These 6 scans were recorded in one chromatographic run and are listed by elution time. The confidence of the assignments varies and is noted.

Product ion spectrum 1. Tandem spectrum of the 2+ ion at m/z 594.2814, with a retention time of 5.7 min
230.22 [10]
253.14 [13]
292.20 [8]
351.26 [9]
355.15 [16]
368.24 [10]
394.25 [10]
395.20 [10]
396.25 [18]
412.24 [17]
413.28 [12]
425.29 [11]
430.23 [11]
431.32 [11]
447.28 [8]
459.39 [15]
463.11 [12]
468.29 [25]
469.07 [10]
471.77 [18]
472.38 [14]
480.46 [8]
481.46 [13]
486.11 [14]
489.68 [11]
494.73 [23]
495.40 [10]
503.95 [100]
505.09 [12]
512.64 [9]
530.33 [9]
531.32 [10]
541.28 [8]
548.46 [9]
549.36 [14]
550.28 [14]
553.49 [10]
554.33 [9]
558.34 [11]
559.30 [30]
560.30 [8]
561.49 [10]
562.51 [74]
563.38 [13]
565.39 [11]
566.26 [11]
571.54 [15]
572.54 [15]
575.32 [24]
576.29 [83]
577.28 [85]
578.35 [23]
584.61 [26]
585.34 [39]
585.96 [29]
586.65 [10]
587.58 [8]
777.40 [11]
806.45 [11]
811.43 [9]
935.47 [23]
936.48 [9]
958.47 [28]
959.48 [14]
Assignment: TKM(ox)KETAEAY
Match confidence: confident
PTMs: oxidation on M3
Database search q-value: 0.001
From protein: Endoplasmic reticulum chaperone BiP (HSPA5, P11021)
Residues: 151-160
Precursor neutral mass: 1186.548 Da
Marked peaks: 253.14 y2; 811.43 y7; 958.47 y8; 230.22 b2; 806.45 b7; 935.47 b8; 503.95 b9++; 585.34 parent-H2O++; 936.48 b8 isotope; 959.48 y8 isotope

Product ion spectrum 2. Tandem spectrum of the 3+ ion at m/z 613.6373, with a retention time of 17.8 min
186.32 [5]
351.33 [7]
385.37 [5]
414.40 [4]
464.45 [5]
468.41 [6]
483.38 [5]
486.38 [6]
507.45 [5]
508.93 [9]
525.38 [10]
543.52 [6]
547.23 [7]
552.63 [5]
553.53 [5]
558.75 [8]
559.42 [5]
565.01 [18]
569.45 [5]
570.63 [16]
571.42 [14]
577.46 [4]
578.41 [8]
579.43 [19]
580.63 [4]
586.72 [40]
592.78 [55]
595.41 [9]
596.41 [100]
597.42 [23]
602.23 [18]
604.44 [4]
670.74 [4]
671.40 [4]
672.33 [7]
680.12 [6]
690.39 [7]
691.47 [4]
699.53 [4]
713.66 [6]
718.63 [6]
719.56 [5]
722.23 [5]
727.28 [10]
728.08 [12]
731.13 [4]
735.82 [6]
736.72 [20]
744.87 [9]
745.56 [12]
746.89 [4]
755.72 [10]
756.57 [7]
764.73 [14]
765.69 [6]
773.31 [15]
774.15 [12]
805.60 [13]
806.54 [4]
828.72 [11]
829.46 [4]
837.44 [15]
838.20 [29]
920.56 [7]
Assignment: EGERAM(ox)TKDNNLLGKF
Match confidence: confident
PTMs: oxidation on M6
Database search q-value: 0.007
Precursor neutral mass: 1837.890 Da
Marked peaks: 351.33 y3; 464.45 y4; 577.46 y5; 805.60 y7; 920.56 y8; 570.63 y15+++; 690.39 b6; 744.87 b13++; 837.44 b15++; 558.75 b15+++; 672.33 b6-H2O; 508.93 b9-H2O++ or y13+++; 773.31 b7-H2O or b14++; 806.54 y7 isotope

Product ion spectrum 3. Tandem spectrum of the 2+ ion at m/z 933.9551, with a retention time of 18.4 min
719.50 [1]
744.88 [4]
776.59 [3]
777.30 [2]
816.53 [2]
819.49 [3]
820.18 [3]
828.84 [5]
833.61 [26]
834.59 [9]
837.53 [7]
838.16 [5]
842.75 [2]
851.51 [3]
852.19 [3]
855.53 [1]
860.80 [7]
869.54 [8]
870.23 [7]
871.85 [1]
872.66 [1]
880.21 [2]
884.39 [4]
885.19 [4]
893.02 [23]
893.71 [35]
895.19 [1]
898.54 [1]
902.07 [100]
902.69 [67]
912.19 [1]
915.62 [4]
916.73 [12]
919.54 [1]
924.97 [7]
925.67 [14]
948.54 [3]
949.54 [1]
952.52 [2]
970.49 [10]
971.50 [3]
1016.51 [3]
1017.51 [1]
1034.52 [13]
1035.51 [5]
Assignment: EGERAM(ox)TKDNNLLGRF
Match confidence: fairly confident
PTMs: oxidation on M6
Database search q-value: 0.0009
Precursor neutral mass: 1865.896 Da
Marked peaks: 833.61 y7; 948.54 y8; 1034.52 b9; 1016.51 b9-H2O; 834.59 y7 isotope; 949.54 y8 isotope; 1035.51 b9 isotope

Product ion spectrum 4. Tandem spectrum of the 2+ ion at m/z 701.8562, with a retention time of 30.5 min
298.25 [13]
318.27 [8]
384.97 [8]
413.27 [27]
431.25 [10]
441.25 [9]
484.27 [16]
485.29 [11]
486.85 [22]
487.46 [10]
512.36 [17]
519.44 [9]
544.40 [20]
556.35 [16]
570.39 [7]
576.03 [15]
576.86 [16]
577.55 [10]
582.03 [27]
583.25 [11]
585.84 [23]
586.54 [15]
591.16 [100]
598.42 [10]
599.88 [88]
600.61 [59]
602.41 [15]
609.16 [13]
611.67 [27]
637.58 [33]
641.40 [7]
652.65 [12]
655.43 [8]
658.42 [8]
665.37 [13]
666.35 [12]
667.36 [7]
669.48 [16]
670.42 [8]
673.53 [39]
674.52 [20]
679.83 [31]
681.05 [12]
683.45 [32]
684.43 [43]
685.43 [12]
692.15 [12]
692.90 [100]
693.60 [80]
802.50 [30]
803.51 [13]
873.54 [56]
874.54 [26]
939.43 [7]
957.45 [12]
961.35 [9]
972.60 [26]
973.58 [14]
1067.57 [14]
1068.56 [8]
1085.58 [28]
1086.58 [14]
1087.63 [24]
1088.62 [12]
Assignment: EWDVAEARKIW
Match confidence: confident
PTMs: none
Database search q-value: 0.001
From protein: Elongation factor 2 (EEF2, P13639)
Residues: 640-650
Precursor neutral mass: 1401.698 Da
Marked peaks: 318.27 y2; 602.41 y4; 673.53 y5; 802.50 y6; 873.54 y7; 972.60 y8; 486.85 y8++; 1087.63 y9; 544.40 y9++; 637.58 y10++; 431.25 b3; 957.45 b8; 1085.58 b9; 599.88 b10++; 655.43 y5-H2O; 298.25 b2-H2O; 413.27 b3-H2O; 939.43 b8-H2O; 1067.57 b9-H2O; 692.90 parent-H2O++; 674.52 y5 isotope; 803.51 y6 isotope; 874.54 y7 isotope; 973.58 y8 isotope; 1086.58 b9 isotope; 1088.62 y9 isotope

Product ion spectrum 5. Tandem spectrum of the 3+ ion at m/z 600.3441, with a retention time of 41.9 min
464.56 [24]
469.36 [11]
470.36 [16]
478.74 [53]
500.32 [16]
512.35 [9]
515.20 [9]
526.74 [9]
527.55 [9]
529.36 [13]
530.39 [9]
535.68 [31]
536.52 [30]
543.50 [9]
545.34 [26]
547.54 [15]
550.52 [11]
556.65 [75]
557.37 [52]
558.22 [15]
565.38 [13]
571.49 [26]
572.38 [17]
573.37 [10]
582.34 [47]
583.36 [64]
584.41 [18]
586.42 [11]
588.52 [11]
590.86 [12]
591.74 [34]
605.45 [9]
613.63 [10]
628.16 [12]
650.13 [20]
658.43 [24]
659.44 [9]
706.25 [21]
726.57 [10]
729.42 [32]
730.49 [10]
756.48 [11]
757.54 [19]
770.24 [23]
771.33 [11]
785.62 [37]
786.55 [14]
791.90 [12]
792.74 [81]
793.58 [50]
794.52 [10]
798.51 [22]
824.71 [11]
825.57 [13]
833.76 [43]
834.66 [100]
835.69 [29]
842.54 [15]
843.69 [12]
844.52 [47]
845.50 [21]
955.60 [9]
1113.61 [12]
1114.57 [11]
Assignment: TKLKEELIDAIRQEL
Match confidence: confident
PTMs: none
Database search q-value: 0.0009
From protein: Protein enabled homolog (ENAH, Q8N8S7)
Residues: 571-585
Precursor neutral mass: 1798.010 Da
Marked peaks: 545.34 y4; 658.43 y5; 844.52 y7; 785.62 y13++; 842.54 b7; 955.60 b8; 571.49 b10++; 628.16 b11++; 706.25 b12++; 770.24 b13++; 834.66 b14++; 556.65 b14+++; 583.36 b5-NH3; 535.68 y9++ or b9++; 729.42 y6 or b6; 584.41 b5-NH3 isotope; 659.44 y5 isotope; 845.50 y7 isotope

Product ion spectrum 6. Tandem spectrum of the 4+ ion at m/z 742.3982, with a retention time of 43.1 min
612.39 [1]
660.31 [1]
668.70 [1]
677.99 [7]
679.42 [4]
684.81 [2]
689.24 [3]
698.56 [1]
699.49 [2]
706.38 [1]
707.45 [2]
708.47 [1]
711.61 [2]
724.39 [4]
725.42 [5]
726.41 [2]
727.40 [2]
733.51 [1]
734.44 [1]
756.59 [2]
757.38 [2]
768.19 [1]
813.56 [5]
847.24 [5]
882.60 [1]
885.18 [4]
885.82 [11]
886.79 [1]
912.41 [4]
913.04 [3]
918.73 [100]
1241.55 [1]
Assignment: TIVDTGIGM(ox)TKADLINNLGTIAKSGTKAF
Match confidence: tentative
Also possible: TLVDTGIGM(ox)TKADLINNLGTIAKSGTKAF [tentative]
These differ only by I and L, which have the same mass.
Precursor neutral mass: 2965.564 Da
Marked peaks, taking the likeliest candidate: 885.18 y26+++

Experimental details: Sample: Homo sapiens. Protease: chymotrypsin. The peptide ions were fragmented by CID; the mass spectrometer was Orbitrap Fusion Lumos. Fragment tolerance: 0.5 m/z.